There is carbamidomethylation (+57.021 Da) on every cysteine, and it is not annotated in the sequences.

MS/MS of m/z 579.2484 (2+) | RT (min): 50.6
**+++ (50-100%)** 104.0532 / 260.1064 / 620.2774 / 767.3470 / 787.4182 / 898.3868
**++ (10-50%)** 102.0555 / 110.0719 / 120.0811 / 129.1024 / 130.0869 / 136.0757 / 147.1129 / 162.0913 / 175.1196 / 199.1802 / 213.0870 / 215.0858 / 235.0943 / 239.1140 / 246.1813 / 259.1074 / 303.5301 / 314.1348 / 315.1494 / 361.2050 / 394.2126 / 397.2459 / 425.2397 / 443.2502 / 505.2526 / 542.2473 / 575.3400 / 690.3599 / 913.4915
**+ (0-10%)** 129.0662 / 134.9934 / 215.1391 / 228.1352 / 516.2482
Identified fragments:
| m/z | ion |
|---|---|
| 175.12 | y1 |
| 505.25 | y4 |
| 620.28 | y5 |
| 767.35 | y6 |
| 898.39 | y7 |
| 129.07 | b2 |
| 260.11 | b3 |
| 104.05 | immonium M |
| 120.08 | immonium F |
Candidate sequences: {"AGMMFDGSWR": "almost certain, 99%"}
Error: +2.5 ppm | Matched intensity: 41% | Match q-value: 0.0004 | Source protein: Extracellular solute-binding protein (KB449_17410, A0ABT6TIT4) | Neutral mass: 1156.482 Da | Order not shown by the fragments: A1-G2, G7-W9

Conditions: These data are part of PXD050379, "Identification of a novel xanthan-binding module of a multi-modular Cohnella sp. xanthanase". The origin of the sample is Cohnella sp. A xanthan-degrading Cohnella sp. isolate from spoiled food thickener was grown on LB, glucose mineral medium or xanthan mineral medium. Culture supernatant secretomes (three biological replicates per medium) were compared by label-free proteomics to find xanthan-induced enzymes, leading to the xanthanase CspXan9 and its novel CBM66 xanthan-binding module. The digesting enzyme was trypsin. Which instrument and fragmentation? Q Exactive HF and HCD.